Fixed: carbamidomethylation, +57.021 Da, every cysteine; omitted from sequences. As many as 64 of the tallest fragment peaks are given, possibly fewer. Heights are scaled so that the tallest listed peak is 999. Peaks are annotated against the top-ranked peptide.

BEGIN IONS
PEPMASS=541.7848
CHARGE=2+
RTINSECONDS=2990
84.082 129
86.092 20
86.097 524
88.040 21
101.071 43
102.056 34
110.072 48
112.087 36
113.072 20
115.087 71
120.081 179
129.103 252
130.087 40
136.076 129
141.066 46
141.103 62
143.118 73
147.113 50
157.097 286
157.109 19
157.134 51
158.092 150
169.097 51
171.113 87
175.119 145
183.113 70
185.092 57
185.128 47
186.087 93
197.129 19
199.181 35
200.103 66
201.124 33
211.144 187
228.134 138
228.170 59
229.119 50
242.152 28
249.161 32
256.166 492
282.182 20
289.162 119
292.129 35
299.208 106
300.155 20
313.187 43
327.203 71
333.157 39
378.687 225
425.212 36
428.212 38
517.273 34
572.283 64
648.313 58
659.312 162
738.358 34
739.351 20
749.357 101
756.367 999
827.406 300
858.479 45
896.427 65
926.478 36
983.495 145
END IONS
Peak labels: R-NH3 immonium = 112.087, F immonium = 120.081, a2 = 129.103, Y immonium = 136.076, int AP-CO = 141.103, int VA-CO = 143.118, b2 = 157.097, y1-H2O = 157.109, y1-NH3 = 158.092, int AP = 169.097, int VA = 171.113, y1 = 175.119, int PS = 185.092, int GVA = 228.134, a3 = 228.170, b3 = 256.166, a4 = 299.208, b4 = 327.203, y6^2 = 378.687, y3 = 425.212, y4 = 572.283, y5 = 659.312, y6-H2O = 738.358, y6 = 756.367, y7 = 827.406, y8 = 926.478, y9 = 983.495
Proposed sequence: VGVAPSFSYR, probability 99%
PTMs: none; Formula: C50H75N13O14; Protein: TonB-dependent siderophore receptor (Pden_4373, A1BA93); Location: 239-248; Neutral mass: 1081.555 Da; Residues whose order the peaks leave open: S8-Y9

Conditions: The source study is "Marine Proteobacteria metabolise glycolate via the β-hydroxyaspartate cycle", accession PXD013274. The sample was prepared from Paracoccus denitrificans PD1222. Proteins were proteolysed with trypsin. Analysis was carried out on Q Exactive.